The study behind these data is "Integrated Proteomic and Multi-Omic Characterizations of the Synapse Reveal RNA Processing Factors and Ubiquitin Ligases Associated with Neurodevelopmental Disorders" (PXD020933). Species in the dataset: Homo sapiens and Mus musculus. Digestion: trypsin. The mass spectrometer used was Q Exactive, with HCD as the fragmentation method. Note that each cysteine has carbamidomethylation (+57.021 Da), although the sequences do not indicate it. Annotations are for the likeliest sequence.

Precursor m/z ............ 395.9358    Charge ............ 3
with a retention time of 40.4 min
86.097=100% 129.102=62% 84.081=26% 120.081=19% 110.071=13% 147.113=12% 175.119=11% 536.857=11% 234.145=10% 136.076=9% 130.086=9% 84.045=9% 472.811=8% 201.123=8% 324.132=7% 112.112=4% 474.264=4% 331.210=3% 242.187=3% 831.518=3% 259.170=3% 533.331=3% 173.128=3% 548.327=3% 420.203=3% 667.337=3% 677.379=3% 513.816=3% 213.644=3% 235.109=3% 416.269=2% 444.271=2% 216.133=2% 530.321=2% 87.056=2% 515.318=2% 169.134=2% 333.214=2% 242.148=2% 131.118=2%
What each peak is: 147.113 (y1), 234.145 (y2), 333.214 (y3), 533.331 (y5), 416.269 (y8^2+), 472.811 (y9^2+), 536.857 (y10^2+), 242.187 (b2), 129.102 (y1-18), 130.086 (y1-17), 216.133 (y2-18), 515.318 (y5-18), 169.134 (b3-18^2+), 173.128 (int(SL-28)), 201.123 (int(SL)), 84.081 (Imm-K-17), 86.097 (Imm-L/I)
Candidate sequences:
- IKLGLKSLVSK	likely, 75%
- IKLGIKSLVSK	unlikely, 20%
Neutral mass: 1184.786 Da